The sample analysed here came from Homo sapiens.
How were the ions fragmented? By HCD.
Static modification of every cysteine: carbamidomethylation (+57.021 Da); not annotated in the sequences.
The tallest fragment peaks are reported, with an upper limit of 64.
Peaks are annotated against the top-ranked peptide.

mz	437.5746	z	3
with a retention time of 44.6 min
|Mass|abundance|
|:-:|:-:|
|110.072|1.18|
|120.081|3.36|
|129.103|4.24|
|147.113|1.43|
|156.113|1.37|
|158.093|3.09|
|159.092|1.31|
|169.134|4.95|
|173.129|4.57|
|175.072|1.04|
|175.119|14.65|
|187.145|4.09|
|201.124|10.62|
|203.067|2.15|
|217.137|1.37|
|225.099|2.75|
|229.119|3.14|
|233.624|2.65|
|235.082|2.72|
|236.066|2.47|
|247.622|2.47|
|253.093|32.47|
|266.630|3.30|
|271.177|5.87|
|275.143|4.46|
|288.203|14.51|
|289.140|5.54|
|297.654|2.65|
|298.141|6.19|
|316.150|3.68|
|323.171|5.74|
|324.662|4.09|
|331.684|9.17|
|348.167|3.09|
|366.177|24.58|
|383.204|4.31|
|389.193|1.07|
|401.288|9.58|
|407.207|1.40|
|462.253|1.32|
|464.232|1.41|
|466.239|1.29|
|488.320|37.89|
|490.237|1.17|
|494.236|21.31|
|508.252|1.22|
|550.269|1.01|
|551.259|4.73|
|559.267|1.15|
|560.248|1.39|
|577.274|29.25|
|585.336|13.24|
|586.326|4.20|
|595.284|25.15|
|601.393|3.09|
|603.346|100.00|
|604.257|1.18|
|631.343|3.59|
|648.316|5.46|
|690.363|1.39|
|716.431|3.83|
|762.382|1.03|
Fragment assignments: 175.119 -> y1+ +R, 288.203 -> y2+ +L, 401.288 -> y3+ +L, 488.320 -> y4+ +S, 603.346 -> y5+ +D, 716.431 -> y6+ +I, 253.093 -> b2+ +DH, 366.177 -> b3+ +I, 494.236 -> b4+ +Q, 247.622 -> b4++, 595.284 -> b5+ +T, 158.093 -> y1-NH3+, 271.177 -> y2-NH3+, 585.336 -> y5-H2O+, 586.326 -> y5-NH3+, 235.082 -> b2-H2O+, 348.167 -> b3-H2O+, 577.274 -> b5-H2O+, 289.140 -> b5-H2O++, 690.363 -> b6-H2O+, 225.099 -> a2+, 466.239 -> a4+, 173.129 -> internal SL-CO, 175.072 -> internal DS-CO, 201.124 -> internal SL, 203.067 -> internal DS, 229.119 -> internal ID, 298.141 -> internal IDS-H2O, 316.150 -> internal IDS, 110.072 -> imm H
What it could be:
1. DHIQTIDSLLR: 0.99
Elemental formula: C56H95N17O19; Calculated monoisotopic mass: 1309.6990 Da; Mass error: +2.3 ppm; Intensity explained: 81%; Backbone bonds with an ion: 9 of 10